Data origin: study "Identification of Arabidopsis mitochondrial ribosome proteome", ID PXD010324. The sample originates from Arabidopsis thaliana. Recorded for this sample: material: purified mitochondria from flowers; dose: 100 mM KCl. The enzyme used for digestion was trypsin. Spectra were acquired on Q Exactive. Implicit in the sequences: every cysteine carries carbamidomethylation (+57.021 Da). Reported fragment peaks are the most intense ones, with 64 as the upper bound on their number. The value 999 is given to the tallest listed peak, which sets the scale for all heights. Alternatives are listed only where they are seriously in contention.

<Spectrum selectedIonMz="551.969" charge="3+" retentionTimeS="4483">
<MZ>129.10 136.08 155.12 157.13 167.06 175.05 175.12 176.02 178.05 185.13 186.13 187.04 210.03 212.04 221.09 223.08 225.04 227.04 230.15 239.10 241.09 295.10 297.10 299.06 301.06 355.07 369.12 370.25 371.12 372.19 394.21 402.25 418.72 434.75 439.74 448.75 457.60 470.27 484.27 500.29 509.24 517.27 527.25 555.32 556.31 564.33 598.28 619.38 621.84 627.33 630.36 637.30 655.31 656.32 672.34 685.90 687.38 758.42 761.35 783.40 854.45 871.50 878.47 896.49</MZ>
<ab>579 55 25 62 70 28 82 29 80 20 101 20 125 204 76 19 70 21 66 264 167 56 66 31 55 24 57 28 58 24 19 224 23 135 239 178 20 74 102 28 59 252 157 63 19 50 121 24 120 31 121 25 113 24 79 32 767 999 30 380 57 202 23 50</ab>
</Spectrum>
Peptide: [-17.0265]-QATKDAGKIAGLDVQR
Confidence in the match: confident
Calculated mass: 1652.8846 Da
Cleavages seen: 12 of 15
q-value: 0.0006
Neutral mass: 1652.885 Da
Peak identities:
y1: 175.12
y3: 402.25
y4: 517.27
y5: 630.36
y6: 687.38
y7: 758.42
y8: 871.50
y11 2+: 564.33
y12 2+: 621.84
y13 2+: 685.90
y13 3+: 457.60
b5: 527.25
b6: 598.28
b7: 655.31
b8: 783.40
b9: 896.49
b9 2+: 448.75
b10 2+: 484.27
b4-H2O: 394.21
b5-H2O: 509.24
b7-H2O: 637.30
b9-H2O: 878.47
b9-H2O 2+: 439.74
internal-IA-CO: 157.13
internal-IA: 185.13
internal-GK: 186.13
internal-TK: 230.15
internal-AGKI: 370.25
internal-KDAG: 372.19